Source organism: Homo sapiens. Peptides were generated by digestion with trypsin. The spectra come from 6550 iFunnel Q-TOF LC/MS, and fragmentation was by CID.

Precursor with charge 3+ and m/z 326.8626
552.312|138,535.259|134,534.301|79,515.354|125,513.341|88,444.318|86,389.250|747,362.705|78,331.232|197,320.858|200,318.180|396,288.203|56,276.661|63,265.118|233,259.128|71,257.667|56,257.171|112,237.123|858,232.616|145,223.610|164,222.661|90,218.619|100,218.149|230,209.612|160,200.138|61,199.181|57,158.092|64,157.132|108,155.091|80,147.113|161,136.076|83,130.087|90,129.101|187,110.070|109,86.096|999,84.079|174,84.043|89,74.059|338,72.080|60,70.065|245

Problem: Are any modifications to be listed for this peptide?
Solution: None to report.

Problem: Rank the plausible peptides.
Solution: HQPTAIIAK
P(correct): 0.99

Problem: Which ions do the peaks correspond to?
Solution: 86.096 -> imm(L/I), 74.059 -> y1^2+, 70.065 -> imm(P), 218.149 -> y2, 320.858 -> precursor-H2O^3+, 331.232 -> y3, 129.101 -> y1-H2O, 84.079 -> imm(K-NH3), 223.610 -> b4-H2O^2+, 147.113 -> y1, 232.616 -> b4^2+, 535.259 -> b5, 515.354 -> y5, 110.070 -> imm(H), 130.087 -> y1-NH3, 222.661 -> y4^2+, 84.043 -> imm(Q-NH3), 444.318 -> y4, 259.128 -> b5-H2O^2+, 200.138 -> y2-H2O

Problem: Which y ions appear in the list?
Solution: y1, y2, y3, y4 and y5.

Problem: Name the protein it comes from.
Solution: Transketolase (TKT, P29401), residues 233 to 241.